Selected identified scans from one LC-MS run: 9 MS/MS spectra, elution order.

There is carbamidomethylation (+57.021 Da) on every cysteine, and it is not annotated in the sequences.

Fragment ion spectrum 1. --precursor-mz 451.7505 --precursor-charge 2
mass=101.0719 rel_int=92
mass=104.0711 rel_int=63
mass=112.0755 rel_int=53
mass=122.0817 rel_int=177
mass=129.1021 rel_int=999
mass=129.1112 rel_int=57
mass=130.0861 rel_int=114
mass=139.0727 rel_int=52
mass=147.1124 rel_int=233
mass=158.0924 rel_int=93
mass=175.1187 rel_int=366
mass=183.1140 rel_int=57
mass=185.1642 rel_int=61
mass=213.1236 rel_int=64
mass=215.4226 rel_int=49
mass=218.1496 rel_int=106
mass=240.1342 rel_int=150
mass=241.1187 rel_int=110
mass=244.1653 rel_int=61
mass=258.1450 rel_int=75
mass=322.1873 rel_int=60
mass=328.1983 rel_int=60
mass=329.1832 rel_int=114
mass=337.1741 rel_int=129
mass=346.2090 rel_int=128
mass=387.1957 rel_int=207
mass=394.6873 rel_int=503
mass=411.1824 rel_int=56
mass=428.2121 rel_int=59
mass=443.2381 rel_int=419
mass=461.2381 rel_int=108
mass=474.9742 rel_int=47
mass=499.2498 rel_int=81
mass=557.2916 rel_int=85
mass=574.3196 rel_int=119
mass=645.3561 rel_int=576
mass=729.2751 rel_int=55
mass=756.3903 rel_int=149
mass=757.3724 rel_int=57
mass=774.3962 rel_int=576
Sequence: KEALDQAK
Certainty: 99%
Peak identities:
  101.0719 imm(Q)
  129.1021 y1-H2O
  130.0861 y1-NH3
  147.1124 y1
  213.1236 b4-NH3 2+
  218.1496 y2
  240.1342 b2-H2O
  241.1187 b2-NH3
  258.1450 b2
  328.1983 y3-H2O
  329.1832 b3
  346.2090 y3
  428.2121 internal-ALDQ
  443.2381 p-NH3 2+
  461.2381 y4
  557.2916 b5
  574.3196 y5
  645.3561 y6
  756.3903 b7
  757.3724 y7-NH3
  774.3962 y7

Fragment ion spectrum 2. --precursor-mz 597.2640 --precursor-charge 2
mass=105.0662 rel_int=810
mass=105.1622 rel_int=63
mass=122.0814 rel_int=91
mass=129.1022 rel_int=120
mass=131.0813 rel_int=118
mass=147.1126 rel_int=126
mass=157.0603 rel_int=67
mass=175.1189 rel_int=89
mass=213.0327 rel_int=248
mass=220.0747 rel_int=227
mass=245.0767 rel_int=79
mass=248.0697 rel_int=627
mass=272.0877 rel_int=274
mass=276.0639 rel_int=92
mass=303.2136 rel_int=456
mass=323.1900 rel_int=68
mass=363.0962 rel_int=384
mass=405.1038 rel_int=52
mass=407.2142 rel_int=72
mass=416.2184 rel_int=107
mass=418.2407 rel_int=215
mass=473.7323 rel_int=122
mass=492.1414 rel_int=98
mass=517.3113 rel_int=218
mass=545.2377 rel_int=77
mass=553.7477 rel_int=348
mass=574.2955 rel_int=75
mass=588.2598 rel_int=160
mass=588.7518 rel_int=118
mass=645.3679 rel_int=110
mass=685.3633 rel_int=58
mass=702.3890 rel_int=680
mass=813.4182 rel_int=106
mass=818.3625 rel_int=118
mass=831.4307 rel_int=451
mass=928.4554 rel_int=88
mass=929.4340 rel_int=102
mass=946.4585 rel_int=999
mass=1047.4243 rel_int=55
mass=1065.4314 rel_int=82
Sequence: SCDEGQVDRK
Certainty: 99%
Peak identities:
  129.1022 y1-H2O
  147.1126 y1
  220.0747 a2
  245.0767 internal-DE
  248.0697 b2
  276.0639 internal-CD
  303.2136 y2
  323.1900 y5 2+
  363.0962 b3
  407.2142 y7-H2O 2+
  416.2184 y7 2+
  418.2407 y3
  473.7323 y8 2+
  492.1414 b4
  517.3113 y4
  545.2377 y9-NH3 2+
  553.7477 y9 2+
  588.2598 p-H2O 2+
  588.7518 p-NH3 2+
  645.3679 y5
  685.3633 y6-NH3
  702.3890 y6
  813.4182 y7-H2O
  831.4307 y7
  928.4554 y8-H2O
  929.4340 y8-NH3
  946.4585 y8
  1047.4243 b9

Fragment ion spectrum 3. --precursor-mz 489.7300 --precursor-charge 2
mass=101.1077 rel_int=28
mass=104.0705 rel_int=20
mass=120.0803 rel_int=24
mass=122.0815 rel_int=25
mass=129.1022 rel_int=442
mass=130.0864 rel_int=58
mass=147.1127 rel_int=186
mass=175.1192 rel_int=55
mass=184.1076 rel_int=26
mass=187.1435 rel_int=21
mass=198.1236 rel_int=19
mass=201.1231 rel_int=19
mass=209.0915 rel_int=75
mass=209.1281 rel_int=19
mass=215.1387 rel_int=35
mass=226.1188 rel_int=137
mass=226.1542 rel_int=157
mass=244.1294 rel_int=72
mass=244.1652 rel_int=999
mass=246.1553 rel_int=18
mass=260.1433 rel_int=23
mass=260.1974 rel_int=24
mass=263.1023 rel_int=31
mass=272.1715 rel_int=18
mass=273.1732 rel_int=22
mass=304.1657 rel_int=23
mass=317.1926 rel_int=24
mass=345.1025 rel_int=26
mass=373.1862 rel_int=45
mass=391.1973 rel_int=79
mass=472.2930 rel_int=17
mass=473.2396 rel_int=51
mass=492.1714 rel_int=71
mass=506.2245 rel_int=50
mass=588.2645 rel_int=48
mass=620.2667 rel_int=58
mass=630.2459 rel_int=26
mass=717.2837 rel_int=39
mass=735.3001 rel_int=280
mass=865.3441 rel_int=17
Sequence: DKFDGGDPK
Certainty: 99%
Peak identities:
  101.1077 imm(K)
  120.0803 imm(F)
  129.1022 y1-H2O
  130.0864 y1-NH3
  147.1127 y1
  226.1188 b2-H2O
  226.1542 y2-H2O
  244.1294 b2
  244.1652 y2
  263.1023 internal-FD
  345.1025 internal-DGGD
  373.1862 b3-H2O
  391.1973 b3
  473.2396 y5
  506.2245 b4
  588.2645 y6
  620.2667 b6
  717.2837 b7-H2O
  735.3001 b7

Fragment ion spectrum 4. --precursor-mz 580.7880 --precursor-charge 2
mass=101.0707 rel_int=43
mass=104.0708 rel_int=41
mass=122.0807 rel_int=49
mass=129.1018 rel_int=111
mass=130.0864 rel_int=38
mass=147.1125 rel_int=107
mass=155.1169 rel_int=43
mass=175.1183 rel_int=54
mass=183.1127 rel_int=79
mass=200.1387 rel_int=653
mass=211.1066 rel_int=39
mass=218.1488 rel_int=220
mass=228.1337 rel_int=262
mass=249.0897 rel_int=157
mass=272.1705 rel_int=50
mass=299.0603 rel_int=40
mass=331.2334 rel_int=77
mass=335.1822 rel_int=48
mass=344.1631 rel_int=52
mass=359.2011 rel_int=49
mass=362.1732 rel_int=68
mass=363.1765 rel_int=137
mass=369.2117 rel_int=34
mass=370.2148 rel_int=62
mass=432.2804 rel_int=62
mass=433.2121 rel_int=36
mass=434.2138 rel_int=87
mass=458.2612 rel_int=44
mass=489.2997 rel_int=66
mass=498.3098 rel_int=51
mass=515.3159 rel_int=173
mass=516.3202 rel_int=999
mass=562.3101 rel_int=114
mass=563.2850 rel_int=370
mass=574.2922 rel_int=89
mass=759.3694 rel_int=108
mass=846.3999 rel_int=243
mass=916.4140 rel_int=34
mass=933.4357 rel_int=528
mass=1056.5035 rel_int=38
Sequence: NLSSGQSQSPR
Certainty: 99%
Peak identities:
  101.0707 imm(Q)
  175.1183 y1
  200.1387 a2
  211.1066 b2-NH3
  228.1337 b2
  272.1705 y2
  359.2011 y3
  574.2922 y5
  759.3694 y7
  846.3999 y8
  916.4140 y9-NH3
  933.4357 y9

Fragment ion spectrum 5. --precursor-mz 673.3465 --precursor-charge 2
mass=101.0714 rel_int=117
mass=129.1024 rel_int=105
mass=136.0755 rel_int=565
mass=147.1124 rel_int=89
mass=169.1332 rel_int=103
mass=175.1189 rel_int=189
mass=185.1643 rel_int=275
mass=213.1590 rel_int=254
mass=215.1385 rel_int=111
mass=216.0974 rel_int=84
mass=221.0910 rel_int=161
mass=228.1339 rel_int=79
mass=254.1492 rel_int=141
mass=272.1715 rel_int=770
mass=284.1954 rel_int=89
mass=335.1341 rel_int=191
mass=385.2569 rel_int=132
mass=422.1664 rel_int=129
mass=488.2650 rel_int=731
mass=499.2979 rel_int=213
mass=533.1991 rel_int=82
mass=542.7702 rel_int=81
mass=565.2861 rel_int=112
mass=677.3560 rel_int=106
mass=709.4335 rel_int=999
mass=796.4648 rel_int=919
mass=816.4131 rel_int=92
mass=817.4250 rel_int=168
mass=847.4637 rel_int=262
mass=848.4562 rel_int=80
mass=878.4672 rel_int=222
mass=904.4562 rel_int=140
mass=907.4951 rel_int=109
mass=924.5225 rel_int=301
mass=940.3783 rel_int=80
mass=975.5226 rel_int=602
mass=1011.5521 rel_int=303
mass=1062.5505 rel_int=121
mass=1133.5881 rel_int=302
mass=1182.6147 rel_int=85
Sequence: YGNSQSPINIPR
Certainty: 99%
Peak identities:
  101.0714 imm(Q)
  136.0755 imm(Y)
  175.1189 y1
  216.0974 internal-SQ
  221.0910 b2
  228.1339 internal-IN
  272.1715 y2
  335.1341 b3
  385.2569 y3
  422.1664 b4
  499.2979 y4
  533.1991 b5-NH3
  709.4335 y6
  796.4648 y7
  907.4951 y8-NH3
  924.5225 y8
  1011.5521 y9
  1182.6147 y11
Probable second peptide in the scan: LVASPPVYTATAR (2+, m/z 673.38): b2 213.1590, b3 284.1954, y8 878.4672, y9 975.5226, y10 1062.5505, y11 1133.5881

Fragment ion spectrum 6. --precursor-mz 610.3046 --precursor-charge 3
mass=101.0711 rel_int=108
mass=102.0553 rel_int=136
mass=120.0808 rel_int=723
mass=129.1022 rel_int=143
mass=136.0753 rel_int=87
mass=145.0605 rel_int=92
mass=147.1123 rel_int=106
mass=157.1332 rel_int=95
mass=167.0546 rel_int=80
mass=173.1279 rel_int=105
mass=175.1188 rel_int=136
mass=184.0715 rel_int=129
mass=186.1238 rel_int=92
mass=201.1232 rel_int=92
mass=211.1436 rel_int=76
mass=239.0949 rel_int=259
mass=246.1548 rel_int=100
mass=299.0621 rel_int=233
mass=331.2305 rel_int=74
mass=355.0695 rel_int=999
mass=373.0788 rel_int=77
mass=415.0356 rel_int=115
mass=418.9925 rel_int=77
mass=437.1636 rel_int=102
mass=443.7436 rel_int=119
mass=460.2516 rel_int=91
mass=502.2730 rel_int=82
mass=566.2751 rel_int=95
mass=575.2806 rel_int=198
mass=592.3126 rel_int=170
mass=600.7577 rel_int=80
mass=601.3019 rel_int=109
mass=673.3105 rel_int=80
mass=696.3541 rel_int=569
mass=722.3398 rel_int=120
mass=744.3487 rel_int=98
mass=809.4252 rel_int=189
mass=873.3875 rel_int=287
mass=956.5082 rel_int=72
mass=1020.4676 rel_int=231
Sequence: KTEEQGAEFISYDALK
Certainty: 90%
Peak identities:
  101.0711 imm(Q)
  102.0553 imm(E)
  120.0808 imm(F)
  129.1022 y1-H2O
  136.0753 imm(Y)
  147.1123 y1
  331.2305 y3
  437.1636 internal-SYDA
  673.3105 b6
  696.3541 y6
  744.3487 b7
  809.4252 y7
  873.3875 b8
  956.5082 y8
  1020.4676 b9

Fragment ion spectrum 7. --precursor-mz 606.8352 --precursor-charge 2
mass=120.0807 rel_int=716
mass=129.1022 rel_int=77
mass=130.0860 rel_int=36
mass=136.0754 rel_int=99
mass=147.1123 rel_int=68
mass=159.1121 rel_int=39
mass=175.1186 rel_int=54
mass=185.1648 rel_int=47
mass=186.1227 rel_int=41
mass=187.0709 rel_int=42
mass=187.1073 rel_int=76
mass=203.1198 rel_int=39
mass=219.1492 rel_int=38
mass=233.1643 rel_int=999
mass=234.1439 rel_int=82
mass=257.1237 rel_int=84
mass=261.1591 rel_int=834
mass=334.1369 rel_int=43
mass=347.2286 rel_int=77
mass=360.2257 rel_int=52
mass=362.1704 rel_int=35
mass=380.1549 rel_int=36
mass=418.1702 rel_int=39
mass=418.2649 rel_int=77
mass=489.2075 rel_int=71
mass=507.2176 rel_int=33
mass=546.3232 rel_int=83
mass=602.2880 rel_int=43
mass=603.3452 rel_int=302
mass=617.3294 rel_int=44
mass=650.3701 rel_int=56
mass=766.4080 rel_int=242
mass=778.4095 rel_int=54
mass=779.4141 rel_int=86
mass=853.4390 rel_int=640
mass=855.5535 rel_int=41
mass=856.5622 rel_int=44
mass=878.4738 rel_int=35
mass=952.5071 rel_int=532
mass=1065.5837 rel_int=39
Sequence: FLVSYGGAALSK
Certainty: 99%
Peak identities:
  120.0807 imm(F)
  129.1022 y1-H2O
  130.0860 y1-NH3
  136.0754 imm(Y)
  147.1123 y1
  159.1121 internal-VS-CO
  187.1073 internal-VS
  233.1643 a2
  234.1439 y2
  257.1237 internal-GGAA
  261.1591 b2
  347.2286 y3
  360.2257 b3
  418.2649 y4
  546.3232 y6
  603.3452 y7
  766.4080 y8
  853.4390 y9
  952.5071 y10
  1065.5837 y11

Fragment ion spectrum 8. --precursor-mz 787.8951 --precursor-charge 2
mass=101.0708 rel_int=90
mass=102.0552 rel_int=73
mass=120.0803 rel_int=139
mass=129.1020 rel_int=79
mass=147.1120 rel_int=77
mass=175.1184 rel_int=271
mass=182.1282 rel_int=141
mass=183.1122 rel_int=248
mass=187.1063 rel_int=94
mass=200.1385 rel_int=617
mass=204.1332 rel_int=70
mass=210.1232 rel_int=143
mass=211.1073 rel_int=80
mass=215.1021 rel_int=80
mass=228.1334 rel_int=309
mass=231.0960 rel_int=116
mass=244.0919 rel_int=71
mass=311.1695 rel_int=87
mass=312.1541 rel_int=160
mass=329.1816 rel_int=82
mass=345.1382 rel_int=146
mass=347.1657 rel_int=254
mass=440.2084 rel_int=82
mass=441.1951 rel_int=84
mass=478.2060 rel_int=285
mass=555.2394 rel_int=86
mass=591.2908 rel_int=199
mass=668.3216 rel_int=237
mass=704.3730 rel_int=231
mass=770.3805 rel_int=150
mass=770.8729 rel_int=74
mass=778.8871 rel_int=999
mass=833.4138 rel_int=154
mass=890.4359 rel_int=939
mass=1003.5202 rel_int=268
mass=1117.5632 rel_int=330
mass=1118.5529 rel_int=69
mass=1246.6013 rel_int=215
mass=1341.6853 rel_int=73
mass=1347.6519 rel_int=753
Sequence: QVTENLGELLMGDR
Certainty: 99%
Peak identities:
  101.0708 a1
  102.0552 imm(E)
  175.1184 y1
  200.1385 a2
  210.1232 b2-H2O
  211.1073 b2-NH3
  228.1334 b2
  231.0960 internal-TE
  244.0919 internal-EN
  311.1695 b3-H2O
  312.1541 b3-NH3
  329.1816 b3
  345.1382 internal-TEN
  347.1657 y3
  440.2084 b4-H2O
  441.1951 b4-NH3
  478.2060 y4
  555.2394 b5-NH3
  591.2908 y5
  668.3216 b6-NH3
  704.3730 y6
  778.8871 p-H2O 2+
  833.4138 y7
  890.4359 y8
  1003.5202 y9
  1117.5632 y10
  1246.6013 y11
  1347.6519 y12

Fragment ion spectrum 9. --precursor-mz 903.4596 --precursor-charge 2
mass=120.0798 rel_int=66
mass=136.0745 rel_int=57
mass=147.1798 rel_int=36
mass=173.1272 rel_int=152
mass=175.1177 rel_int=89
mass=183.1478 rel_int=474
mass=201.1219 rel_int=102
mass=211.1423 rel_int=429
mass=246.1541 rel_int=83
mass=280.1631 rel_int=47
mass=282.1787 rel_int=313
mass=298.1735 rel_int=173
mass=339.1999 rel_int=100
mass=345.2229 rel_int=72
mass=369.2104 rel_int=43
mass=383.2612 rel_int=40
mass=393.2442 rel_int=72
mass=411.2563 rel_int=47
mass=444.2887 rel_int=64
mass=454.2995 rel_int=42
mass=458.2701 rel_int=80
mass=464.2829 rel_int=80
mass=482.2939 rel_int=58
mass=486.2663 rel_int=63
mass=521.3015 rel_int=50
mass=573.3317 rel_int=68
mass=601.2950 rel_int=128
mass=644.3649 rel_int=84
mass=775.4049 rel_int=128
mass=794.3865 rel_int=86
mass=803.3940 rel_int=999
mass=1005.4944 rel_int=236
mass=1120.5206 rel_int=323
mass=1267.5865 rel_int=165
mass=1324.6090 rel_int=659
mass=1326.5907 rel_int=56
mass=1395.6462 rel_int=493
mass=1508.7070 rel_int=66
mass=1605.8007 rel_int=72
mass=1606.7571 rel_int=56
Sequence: SLPLAGFDTEMAEVVAR
Certainty: 99%
Peak identities:
  120.0798 imm(F)
  173.1272 a2
  175.1177 y1
  183.1478 internal-LP-CO
  201.1219 b2
  211.1423 internal-LP
  246.1541 y2
  280.1631 b3-H2O
  282.1787 internal-PLA
  298.1735 b3
  339.1999 internal-PLAG
  345.2229 y3
  383.2612 a4
  393.2442 b4-H2O
  411.2563 b4
  444.2887 y4
  454.2995 a5
  464.2829 b5-H2O
  482.2939 b5
  486.2663 internal-PLAGF
  521.3015 b6-H2O
  573.3317 y5
  601.2950 internal-PLAGFD
  644.3649 y6
  775.4049 y7
  794.3865 y15-H2O 2+
  803.3940 y15 2+
  1005.4944 y9
  1120.5206 y10
  1267.5865 y11
  1324.6090 y12
  1395.6462 y13

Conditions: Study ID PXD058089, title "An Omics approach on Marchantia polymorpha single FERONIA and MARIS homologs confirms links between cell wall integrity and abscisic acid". The sample derives from Marchantia polymorpha. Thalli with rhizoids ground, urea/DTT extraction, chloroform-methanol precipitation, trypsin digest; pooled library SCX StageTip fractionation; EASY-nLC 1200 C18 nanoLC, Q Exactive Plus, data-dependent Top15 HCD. The peptides come from proteins digested with trypsin. Fragmentation: HCD; instrument: Q Exactive Plus.